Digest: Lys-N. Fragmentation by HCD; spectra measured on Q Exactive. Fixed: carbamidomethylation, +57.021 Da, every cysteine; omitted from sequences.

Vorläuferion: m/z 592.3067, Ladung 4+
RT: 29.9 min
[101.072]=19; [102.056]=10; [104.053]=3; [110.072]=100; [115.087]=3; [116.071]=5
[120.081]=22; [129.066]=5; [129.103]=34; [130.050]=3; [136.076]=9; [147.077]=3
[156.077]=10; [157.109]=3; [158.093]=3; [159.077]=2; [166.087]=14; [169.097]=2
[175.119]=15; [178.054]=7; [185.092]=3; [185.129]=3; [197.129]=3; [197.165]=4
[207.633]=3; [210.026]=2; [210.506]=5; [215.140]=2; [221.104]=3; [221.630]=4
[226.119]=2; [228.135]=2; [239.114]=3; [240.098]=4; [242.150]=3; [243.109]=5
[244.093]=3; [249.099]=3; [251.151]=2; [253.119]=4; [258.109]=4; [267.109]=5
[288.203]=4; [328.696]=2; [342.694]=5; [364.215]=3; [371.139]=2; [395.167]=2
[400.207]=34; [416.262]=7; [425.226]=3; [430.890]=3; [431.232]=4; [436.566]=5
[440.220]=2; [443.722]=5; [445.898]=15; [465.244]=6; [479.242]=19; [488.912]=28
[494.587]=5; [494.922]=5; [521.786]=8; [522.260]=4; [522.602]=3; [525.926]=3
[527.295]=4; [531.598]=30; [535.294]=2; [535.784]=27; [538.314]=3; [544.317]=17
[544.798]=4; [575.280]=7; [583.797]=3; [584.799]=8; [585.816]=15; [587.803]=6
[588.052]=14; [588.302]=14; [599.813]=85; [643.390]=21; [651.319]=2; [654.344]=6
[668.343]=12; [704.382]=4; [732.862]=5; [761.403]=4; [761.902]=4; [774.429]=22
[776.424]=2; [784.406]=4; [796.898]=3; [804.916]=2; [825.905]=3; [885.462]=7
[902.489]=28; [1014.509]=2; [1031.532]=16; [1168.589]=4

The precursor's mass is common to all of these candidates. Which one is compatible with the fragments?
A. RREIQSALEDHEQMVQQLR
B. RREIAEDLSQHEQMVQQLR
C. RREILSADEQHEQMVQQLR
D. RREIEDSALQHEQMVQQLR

Choice D, RREIEDSALQHEQMVQQLR.

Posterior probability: 0.99
Identified fragments: Imm-Q at 101.072, Imm-E at 102.056, Imm-M at 104.053, Imm-H at 110.072, b2++ at 157.109, y1-NH3 at 158.093, internal SA at 159.077, y1 at 175.119, internal AL at 185.129, b3++ at 221.630, internal VQ at 228.135, internal HE-CO at 239.114, internal EQ-H2O at 240.098, internal LQ at 242.150, internal HE-H2O at 249.099, internal EQ at 258.109, internal HE at 267.109, y2 at 288.203, b5++ at 342.694, internal QHE at 395.167, b6++ at 400.207, y3 at 416.262, b3-NH3 at 425.226, b7++ at 443.722, b11+++ at 445.898, b8++ at 479.242, b12+++ at 488.912, y4-NH3 at 527.295, b13+++ at 531.598, b9++ at 535.784, b4-NH3 at 538.314, y4 at 544.317, b14+++ at 575.280, y9++ at 584.799, parent-H2O++++ at 587.803, parent-NH3++++ at 588.052, parent-NH3++++ iso1 at 588.302, b10++ at 599.813, y5 at 643.390, b11++ at 668.343, b12++ at 732.862, y6 at 774.429, y13++ at 784.406, b13++ at 796.898, y7-NH3 at 885.462, y7 at 902.489, y8-NH3 at 1014.509, y8 at 1031.532, y9 at 1168.589